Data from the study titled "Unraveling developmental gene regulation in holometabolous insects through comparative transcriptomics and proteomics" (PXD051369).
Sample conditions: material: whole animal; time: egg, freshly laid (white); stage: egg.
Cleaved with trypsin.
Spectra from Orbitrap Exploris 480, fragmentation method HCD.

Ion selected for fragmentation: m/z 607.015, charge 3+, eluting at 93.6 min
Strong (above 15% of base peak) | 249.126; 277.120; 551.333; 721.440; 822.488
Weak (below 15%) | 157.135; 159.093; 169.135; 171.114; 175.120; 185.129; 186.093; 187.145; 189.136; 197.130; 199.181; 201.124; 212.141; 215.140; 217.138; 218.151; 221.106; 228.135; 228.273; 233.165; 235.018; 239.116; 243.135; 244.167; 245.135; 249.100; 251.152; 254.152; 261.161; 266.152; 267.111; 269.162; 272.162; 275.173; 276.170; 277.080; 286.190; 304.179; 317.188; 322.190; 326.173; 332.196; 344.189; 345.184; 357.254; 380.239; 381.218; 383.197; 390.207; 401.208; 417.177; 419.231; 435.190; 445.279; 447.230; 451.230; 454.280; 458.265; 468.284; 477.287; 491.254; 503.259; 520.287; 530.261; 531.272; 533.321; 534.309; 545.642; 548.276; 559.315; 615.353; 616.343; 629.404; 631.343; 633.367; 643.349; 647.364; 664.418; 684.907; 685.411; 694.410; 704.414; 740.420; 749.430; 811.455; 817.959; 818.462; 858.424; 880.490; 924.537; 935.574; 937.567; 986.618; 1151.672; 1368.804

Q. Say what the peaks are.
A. 218.15 is y2+ +AK | 275.17 is y3+ +G | 332.20 is y4+ +G | 445.28 is y5+ +L | 629.40 is y7+ +AI | 986.62 is y10+ +PFL | 1368.80 is y13+ +PER | 684.91 is y13++ | 749.43 is y14++ +E | 817.96 is y15++ +H | 545.64 is y15+++ | 185.13 is b2+ +AL | 322.19 is b3+ +H | 451.23 is b4+ +E | 631.34 is b11++ | 201.12 is y2-NH3+ | 740.42 is y14-H2O++ | 304.18 is b3-H2O+ | 157.14 is a2+ | 685.41 is y13++ M+1 | 818.46 is y15++ M+1

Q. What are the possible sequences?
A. ALHEPERPFLAILGGAK
Conf.: 99%